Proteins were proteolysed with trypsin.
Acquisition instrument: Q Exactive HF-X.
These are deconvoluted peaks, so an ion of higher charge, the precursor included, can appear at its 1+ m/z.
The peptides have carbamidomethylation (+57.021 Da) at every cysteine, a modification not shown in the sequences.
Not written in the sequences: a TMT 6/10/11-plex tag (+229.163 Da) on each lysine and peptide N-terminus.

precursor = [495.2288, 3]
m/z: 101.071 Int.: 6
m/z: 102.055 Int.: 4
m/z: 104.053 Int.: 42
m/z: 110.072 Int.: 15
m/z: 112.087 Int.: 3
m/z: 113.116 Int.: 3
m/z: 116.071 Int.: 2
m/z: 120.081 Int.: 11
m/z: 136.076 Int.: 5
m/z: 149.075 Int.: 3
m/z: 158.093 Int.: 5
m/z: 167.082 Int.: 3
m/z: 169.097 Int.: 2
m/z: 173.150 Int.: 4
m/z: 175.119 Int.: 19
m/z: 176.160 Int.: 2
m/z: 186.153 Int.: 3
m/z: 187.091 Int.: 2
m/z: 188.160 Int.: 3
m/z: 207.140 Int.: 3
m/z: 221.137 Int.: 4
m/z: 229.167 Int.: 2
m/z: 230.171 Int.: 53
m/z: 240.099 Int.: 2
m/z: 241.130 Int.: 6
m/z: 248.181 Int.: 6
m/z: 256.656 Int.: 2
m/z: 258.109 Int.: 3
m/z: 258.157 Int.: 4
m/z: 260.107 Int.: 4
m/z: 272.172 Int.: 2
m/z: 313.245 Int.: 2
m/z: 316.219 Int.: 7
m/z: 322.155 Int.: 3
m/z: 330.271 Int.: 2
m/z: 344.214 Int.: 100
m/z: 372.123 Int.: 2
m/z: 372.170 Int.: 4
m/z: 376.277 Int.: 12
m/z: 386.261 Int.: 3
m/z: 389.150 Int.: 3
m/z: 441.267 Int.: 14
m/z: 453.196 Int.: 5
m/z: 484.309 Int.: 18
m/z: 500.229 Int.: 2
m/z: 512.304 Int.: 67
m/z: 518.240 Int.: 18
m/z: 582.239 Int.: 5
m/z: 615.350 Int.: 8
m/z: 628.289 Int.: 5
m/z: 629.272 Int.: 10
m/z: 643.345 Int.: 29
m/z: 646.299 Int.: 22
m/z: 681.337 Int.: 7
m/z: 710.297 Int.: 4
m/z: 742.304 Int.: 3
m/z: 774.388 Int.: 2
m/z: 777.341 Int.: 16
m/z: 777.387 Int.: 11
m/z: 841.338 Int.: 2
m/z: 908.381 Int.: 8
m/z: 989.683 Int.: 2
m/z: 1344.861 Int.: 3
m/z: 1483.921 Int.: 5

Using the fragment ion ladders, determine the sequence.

In neutral form, the 3+ precursor at m/z 495.2288 has a mass of 1482.665 Da.

y ladder as read from the C-terminus, with water plus a proton (19.018) as the base:
y1 175.119: +156.101 = R
y2 322.155: +147.036 = M(+15.99)
y3 453.196: +131.041 = M
y4 582.239: +129.043 = E
y5 710.297: +128.058 = Q
y6 841.338: +131.041 = M
MH+ - last y ion: 642.33 = an unassigned stretch

The b-ion series, read from the N-terminus, with a start of 1.007 (one proton):
b1 344.214: +343.207 = N with the terminal +229.16
b2 441.267: +97.053 = P
b3 512.304: +71.037 = A
b4 643.345: +131.041 = M
b5 774.388: +131.043 = M

Match = NPAMMQEMM(ox)R, mass (calc.) = 1482.665 Da.

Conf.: strong
Other candidates: NPAMMQEM(ox)MR (very weak)
Annotated peaks (best match): imm. Q 101.071, imm. E 102.055, imm. M 104.053, imm. R-NH3 112.087, y1-NH3 158.093, internal PA 169.097, y1 175.119, tag ion 230.171, internal QE-H2O 240.099, internal QE 258.109, y2-CH4SO 258.157, internal MQ 260.107, a1 316.219, y2 322.155, b1 344.214, internal MQE 389.150, b2 441.267, y3 453.196, a3 484.309, b3 512.304, y4-CH4SO 518.240, y4 582.239, a4 615.350, b4 643.345, y5-CH4SO 646.299, y5 710.297, b5 774.388, y6-CH4SO 777.341, y6 841.338, y7-CH4SO 908.381